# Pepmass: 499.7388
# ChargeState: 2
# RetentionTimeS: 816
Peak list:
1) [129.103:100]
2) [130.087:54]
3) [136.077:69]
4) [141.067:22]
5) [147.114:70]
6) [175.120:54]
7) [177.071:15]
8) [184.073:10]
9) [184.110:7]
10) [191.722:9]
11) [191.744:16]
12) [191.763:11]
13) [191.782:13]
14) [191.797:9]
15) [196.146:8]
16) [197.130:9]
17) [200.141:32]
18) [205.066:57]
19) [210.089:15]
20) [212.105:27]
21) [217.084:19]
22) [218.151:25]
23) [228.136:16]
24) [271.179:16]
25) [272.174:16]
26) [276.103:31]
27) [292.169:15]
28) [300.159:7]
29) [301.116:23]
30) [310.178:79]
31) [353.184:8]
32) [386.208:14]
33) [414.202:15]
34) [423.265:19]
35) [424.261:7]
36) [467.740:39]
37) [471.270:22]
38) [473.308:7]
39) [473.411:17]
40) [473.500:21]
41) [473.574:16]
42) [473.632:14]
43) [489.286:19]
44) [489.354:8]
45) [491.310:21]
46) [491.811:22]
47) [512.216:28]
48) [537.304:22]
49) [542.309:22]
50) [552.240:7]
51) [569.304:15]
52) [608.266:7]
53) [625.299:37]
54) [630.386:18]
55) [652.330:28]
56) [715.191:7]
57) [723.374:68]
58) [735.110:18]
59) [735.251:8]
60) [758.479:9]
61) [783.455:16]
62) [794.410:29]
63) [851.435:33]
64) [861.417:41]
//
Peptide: M[Oxidation]GAADNIYK
Chance of being right: 99%
Other contenders: none
Mods: oxidation on M1
Precursor error: +9.2 ppm
Bond coverage: 8 of 8
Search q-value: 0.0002
Source protein: DNA mismatch repair protein Msh3 (MSH3, P20585)
Species: Homo sapiens
Neutral mass: 997.463 Da
Stretches of unproven order: none
Ions assigned: 129.103 y1-H2O | 130.087 y1-NH3 | 136.077 imm(Y) | 141.067 b2-CH4SO | 147.114 y1 | 177.071 a2 | 205.066 b2 | 212.105 b3-CH4SO | 276.103 b3 | 292.169 y2-H2O | 301.116 int ADN | 310.178 y2 | 353.184 y6-H2O(2+) | 414.202 int ADNI | 423.265 y3 | 467.740 parent-CH4SO(2+) | 512.216 b6-CH4SO | 537.304 y4 | 625.299 b7-CH4SO | 652.330 y5 | 723.374 y6 | 794.410 y7 | 851.435 y8

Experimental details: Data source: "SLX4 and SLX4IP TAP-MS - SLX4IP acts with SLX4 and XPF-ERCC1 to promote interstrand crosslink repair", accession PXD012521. In terms of species, the sample is from Homo sapiens. Experimental condition: strain: HEK293T; material: cells; treatment: untreated; extract: tandem affinity purification (streptavidin and S-protein beads). Protein digestion was performed with trypsin. The measurements used Q Exactive as the mass spectrometer and HCD for fragmentation.